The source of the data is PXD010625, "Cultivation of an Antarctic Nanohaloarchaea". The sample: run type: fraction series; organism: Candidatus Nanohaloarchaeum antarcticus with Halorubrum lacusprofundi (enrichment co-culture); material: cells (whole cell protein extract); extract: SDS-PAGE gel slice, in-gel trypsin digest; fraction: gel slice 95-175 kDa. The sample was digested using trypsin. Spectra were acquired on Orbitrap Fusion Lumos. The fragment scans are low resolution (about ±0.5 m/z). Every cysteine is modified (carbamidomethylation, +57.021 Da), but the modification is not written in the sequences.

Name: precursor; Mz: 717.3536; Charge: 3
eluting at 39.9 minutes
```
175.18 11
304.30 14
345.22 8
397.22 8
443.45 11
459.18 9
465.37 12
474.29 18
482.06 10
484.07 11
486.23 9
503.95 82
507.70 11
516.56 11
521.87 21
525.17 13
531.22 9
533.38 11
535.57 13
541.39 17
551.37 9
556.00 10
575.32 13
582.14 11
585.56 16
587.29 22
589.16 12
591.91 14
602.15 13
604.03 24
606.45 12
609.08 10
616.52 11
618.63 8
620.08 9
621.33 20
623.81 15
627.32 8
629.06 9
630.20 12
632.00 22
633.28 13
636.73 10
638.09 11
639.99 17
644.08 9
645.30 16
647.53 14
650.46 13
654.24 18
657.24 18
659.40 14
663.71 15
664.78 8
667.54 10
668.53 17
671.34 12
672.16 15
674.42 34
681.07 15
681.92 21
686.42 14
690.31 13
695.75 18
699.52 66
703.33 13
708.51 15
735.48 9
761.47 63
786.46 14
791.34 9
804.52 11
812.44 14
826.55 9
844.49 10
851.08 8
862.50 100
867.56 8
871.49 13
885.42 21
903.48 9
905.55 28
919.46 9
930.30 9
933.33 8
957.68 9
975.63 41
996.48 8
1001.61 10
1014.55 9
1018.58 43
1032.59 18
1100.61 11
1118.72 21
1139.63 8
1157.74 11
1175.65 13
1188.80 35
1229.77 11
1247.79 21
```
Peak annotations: {"175.18": "y1 +R", "345.22": "y3 +AV", "474.29": "y4 +E", "587.29": "y5 +L", "674.42": "y6 +S", "761.47": "y7 +S", "862.50": "y8 +T", "975.63": "y9 +L", "1118.72": "y10 +E(me)", "1247.79": "y11 +E", "703.33": "b7", "804.52": "b8 +T", "1032.59": "b10 +VE", "1175.65": "b11 +E(me)", "885.42": "b9-H2O", "903.48": "b9 or b17++"}
Rank 1: TTDDQAATVEE(me)LTSSLEAVR (probable)
Modifications: methylation on E11 | Elemental formula: C88H148N24O38 | Share of listed intensity explained: 26% | Cleavages seen: 12 of 19 | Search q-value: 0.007 | Residues whose order the peaks leave open: T1-A7, A18-V19